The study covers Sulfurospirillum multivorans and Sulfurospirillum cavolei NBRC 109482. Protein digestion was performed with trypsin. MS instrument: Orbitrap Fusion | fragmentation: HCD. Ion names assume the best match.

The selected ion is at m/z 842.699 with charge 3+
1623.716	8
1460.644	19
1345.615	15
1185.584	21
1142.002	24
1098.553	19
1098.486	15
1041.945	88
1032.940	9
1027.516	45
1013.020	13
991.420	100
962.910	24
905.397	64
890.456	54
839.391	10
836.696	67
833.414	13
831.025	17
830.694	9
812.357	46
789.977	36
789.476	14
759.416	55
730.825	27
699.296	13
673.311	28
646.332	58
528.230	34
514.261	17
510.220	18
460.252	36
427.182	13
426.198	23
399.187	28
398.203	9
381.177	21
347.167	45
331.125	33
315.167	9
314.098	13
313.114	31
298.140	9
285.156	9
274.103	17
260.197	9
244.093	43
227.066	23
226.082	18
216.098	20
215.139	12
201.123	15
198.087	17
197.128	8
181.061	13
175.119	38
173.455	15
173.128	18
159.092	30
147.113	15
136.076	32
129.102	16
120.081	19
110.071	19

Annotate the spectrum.
175.119 y1+ | 347.167 y3+ | 460.252 y4+ | 646.332 y5+ | 759.416 y6+ | 890.456 y7+ | 1027.516 y8+ | 514.261 y8++ | 1098.553 y9+ | 1185.584 y10+ | 1345.615 y11+ | 673.311 y11++ | 1460.644 y12+ | 730.825 y12++ | 1623.716 y13+ | 812.357 y13++ | 905.397 y14++ | 962.910 y15++ | 991.420 y16++ | 1041.945 y17++ | 1098.486 y18++ | 1142.002 y19++ | 244.093 b2+ | 331.125 b3+ | 1032.940 y17-H2O++ | 226.082 b2-H2O+ | 227.066 b2-NH3+ | 313.114 b3-H2O+ | 314.098 b3-NH3+ | 426.198 b4-H2O+ | 427.182 b4-NH3+ | 528.230 b5-NH3+ | 699.296 b7-H2O+ | 216.098 a2+ | 836.696 precursor-H2O+++ | 173.128 internal-SL-CO | 197.128 internal-LT-H2O | 201.123 internal-SL | 215.139 internal-LT | 274.103 internal-TGD | 110.071 H immonium | 136.076 Y immonium | 159.092 W immonium

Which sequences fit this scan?
QDSLTGDWYDC(cam)SAHMLWIGDR - 99%